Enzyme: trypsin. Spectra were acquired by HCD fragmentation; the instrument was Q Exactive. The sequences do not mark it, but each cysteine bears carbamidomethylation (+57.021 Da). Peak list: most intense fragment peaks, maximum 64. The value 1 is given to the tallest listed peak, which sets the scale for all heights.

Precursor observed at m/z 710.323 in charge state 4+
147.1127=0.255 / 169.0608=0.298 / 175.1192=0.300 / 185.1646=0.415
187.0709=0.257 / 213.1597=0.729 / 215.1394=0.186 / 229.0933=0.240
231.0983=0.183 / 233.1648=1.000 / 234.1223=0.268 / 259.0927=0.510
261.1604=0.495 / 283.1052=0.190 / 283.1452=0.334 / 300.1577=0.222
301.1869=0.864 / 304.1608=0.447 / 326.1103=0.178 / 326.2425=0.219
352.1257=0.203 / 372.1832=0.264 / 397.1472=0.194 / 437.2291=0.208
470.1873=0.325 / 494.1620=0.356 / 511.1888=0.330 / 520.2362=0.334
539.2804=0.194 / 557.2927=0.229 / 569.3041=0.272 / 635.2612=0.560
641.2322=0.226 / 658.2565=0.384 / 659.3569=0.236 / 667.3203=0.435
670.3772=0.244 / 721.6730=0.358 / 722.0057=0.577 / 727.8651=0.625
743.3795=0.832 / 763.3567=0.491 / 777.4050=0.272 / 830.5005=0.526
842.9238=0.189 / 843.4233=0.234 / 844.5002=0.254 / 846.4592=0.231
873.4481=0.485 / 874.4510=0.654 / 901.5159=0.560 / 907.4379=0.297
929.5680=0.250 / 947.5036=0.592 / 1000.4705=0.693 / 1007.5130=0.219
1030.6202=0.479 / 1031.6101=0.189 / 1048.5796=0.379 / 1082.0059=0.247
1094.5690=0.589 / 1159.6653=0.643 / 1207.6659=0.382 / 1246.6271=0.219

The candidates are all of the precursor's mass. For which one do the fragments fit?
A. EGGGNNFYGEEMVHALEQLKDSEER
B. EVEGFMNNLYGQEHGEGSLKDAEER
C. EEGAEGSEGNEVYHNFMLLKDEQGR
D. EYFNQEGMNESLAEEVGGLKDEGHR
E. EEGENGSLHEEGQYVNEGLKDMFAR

Choose A, EGGGNNFYGEEMVHALEQLKDSEER.

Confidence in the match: 99%
Fragment assignments: y17^2 at 1000.4705 | y12^2 at 727.8651 | y18^3 M+1 at 722.0057 | y5 at 635.2612 | y6 at 763.3567 | y2 at 304.1608 | y17^3 at 667.3203 | b7-H2O at 658.2565 | y18^3 at 721.6730 | y4 at 520.2362 | b6-H2O at 511.1888 | y1 at 175.1192 | b2-H2O at 169.0608 | y15^2 at 907.4379 | y13^2 at 777.4050 | b2 at 187.0709 | y18^2 at 1082.0059 | int GGN at 229.0933 | y14^2 M+1 at 843.4233 | y10 at 1246.6271 | b5-H2O at 397.1472 | b4-H2O at 283.1052 | y14^2 at 842.9238
Likely interfering peptide: SGLGELILPENEPGSSIMPGK (3+, m/z 709.03): y1 at 147.1127 | y3 at 301.1869 | b6 at 557.2927 | b7 at 670.3772 | y9 at 873.4481